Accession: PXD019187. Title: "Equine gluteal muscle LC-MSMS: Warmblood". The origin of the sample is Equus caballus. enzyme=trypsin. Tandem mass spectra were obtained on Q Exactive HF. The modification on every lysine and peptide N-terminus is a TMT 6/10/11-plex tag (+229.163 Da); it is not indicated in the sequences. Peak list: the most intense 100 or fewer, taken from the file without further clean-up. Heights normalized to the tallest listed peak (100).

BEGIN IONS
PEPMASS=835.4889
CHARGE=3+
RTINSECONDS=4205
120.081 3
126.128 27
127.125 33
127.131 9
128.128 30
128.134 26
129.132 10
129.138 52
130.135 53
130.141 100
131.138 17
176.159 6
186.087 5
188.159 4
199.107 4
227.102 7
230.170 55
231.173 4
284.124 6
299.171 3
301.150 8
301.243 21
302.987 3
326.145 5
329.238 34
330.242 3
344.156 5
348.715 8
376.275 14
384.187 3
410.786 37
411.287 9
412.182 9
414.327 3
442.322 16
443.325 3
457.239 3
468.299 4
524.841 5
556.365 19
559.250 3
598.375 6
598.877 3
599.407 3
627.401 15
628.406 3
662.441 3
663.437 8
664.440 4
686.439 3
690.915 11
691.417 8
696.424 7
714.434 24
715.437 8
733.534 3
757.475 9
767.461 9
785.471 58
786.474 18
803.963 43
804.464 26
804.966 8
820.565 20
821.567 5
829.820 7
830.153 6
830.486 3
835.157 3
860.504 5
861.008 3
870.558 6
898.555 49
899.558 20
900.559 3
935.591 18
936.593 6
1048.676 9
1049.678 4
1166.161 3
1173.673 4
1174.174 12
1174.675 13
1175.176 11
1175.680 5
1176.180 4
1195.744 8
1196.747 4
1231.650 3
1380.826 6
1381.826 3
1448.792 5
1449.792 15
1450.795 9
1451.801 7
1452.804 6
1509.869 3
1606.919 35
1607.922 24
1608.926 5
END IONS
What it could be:
  VLNASAIPEGQFIDSKK, probability 99%
Calculated mass: 2503.4619 Da
Mass error: -6.8 ppm
Bond coverage: 15 of 16
Neutral mass: 2503.445 Da
Explained peaks: reporter ion = 130.141 | b6 = 785.471 | cleaved tag = 230.170 | reporter ion = 130.135 | reporter ion = 129.138 | b7 = 898.555 | y10++ = 803.963 | y3++ = 410.786 | y10 = 1606.919 | b1 = 329.238 | reporter ion = 127.125 | reporter ion = 128.128 | reporter ion = 126.128 | y10++ M+1 = 804.464 | reporter ion = 128.134 | b5 = 714.434 | y10 M+1 = 1607.922 | a1 = 301.243 | y3 = 820.565 | b7 M+1 = 899.558 | b3 = 556.365 | b6 M+1 = 786.474 | y4 = 935.591 | reporter ion = 131.138 | b2 = 442.322 | b4 = 627.401 | y1 = 376.275 | y8++ = 690.915 | reporter ion = 129.132 | b6-H2O = 767.461 | y3++ M+1 = 411.287 | reporter ion = 127.131 | y5 = 1048.676 | PEGQ internal = 412.182 | a6 = 757.475 | y6 = 1195.744 | y10++ M+2 = 804.966 | y8++ M+1 = 691.417 | b5 M+1 = 715.437 | PE internal = 227.102 | precursor-NH3+++ = 829.820 | b5-H2O = 696.424 | y4 M+1 = 936.593 | y6++ = 598.375 | precursor-NH3+++ M+1 = 830.153 | PEG internal = 284.124 | y8 = 1380.826 | a7 = 870.558 | y10 M+2 = 1608.926 | y5++ = 524.841 | NA internal = 186.087 | y11++ = 860.504 | y3 M+1 = 821.567 | NASA internal = 344.156 | PE-CO internal = 199.107 | y5 M+1 = 1049.678 | cleaved tag M+1 = 231.173 | y6 M+1 = 1196.747 | y4++ = 468.299 | y2 = 733.534 | b4 M+1 = 628.406 | a2 = 414.327 | a4 = 599.407 | Imm-F = 120.081 | b2 M+1 = 443.325 | PEGQF internal = 559.250 | y6++ M+1 = 598.877 | y9 = 1509.869 | a5 = 686.439 | y11++ M+1 = 861.008 | b1 M+1 = 330.242 | b7 M+2 = 900.559 | y8 M+1 = 1381.826 | LNA internal = 299.171 | precursor-NH3+++ M+2 = 830.486